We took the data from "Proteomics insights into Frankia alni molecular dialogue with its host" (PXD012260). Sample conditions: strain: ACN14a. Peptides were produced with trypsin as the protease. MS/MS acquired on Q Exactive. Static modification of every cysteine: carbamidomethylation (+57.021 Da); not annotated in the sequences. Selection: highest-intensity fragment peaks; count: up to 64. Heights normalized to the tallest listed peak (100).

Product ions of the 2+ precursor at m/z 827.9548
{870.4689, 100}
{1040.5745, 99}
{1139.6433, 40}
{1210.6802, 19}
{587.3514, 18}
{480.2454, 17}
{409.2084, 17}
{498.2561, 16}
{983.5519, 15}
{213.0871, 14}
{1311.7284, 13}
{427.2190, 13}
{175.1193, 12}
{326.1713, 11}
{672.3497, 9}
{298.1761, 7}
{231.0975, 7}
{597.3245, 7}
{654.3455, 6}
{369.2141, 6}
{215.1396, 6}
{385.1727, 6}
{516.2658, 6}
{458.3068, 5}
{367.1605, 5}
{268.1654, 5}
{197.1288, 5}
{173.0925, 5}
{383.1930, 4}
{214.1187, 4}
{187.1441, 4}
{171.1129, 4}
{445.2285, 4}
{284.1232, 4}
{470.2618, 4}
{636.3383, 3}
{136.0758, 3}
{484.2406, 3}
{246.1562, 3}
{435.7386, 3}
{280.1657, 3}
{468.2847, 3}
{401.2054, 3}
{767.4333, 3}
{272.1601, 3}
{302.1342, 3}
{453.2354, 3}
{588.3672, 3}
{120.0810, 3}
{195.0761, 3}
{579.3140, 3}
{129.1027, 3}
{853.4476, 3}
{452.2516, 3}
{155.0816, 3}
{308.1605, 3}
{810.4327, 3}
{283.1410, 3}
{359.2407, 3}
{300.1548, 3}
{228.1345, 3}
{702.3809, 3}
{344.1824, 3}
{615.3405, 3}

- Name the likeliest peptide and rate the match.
  ETLTAVGLPADEVLAR 99%

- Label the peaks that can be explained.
    155.0816 internal TA-H2O
  171.1129 internal AV
  173.0925 internal TA
  175.1193 y1
  187.1441 internal TL-CO
  197.1288 internal TL-H2O
  213.0871 b2-H2O
  215.1396 internal TL
  228.1345 internal AVG
  231.0975 b2
  246.1562 y2
  268.1654 internal GLP
  272.1601 internal TAV
  284.1232 internal PAD
  326.1713 b3-H2O
  344.1824 b3
  359.2407 y3
  427.2190 b4-H2O
  435.7386 y8^2+
  445.2285 b4
  458.3068 y4
  498.2561 b5-H2O
  516.2658 b5
  587.3514 y5
  597.3245 b6-H2O
  615.3405 b6
  654.3455 b7-H2O
  702.3809 y6
  767.4333 b8-H2O
  853.4476 y8-NH3
  870.4689 y8
  983.5519 y9
  1040.5745 y10
  1139.6433 y11
  1210.6802 y12
  1311.7284 y13

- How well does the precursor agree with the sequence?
  The calculated value is m/z 827.9542, and the resulting error is +0.8 ppm.

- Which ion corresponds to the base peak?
  The identity of the m/z 870.4689 peak is y8: the last 8 residues (PADEVLAR), charge 1+.

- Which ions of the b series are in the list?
  b2, b3, b4, b5 and b6.